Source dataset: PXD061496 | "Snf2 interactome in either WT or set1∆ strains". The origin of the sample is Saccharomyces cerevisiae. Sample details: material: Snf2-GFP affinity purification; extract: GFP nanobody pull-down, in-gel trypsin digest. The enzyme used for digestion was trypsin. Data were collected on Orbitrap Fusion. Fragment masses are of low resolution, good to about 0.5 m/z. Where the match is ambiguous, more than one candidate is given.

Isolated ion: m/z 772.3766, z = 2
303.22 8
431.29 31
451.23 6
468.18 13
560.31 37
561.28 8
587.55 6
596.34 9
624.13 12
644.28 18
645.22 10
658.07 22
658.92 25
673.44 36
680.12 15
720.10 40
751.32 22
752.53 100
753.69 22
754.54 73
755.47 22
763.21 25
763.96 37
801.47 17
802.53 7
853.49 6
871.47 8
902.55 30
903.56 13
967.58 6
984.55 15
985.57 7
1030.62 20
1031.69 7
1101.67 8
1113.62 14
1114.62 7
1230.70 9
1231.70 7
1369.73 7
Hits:
  GQQT[Formyl]AQTQLEQQR [very likely]
Mods: formylation on T4
Molecular formula: C61H102N22O25
Calculated monoisotopic mass: 1542.7386 Da
Species: Saccharomyces cerevisiae
Precursor neutral mass: 1542.739 Da
What each peak is: 303.22 y2 +QR | 431.29 y3 +Q | 560.31 y4 +E | 673.44 y5 +L | 801.47 y6 +Q | 902.55 y7 +T | 1030.62 y8 +Q | 1101.67 y9 +A | 1230.70 y10 +T[Formyl] | 680.12 y11(2+) +Q | 871.47 b8 | 984.55 b9 +L | 1113.62 b10 +E | 1369.73 b12 +QQ | 853.49 b8-18 | 967.58 b9-17 | 763.21 precursor-18(2+) | 561.28 y4 iso1 | 802.53 y6 iso1 | 903.56 y7 iso1 | 985.57 b9 iso1 | 1031.69 y8 iso1 | 1114.62 b10 iso1 | 1231.70 y10 iso1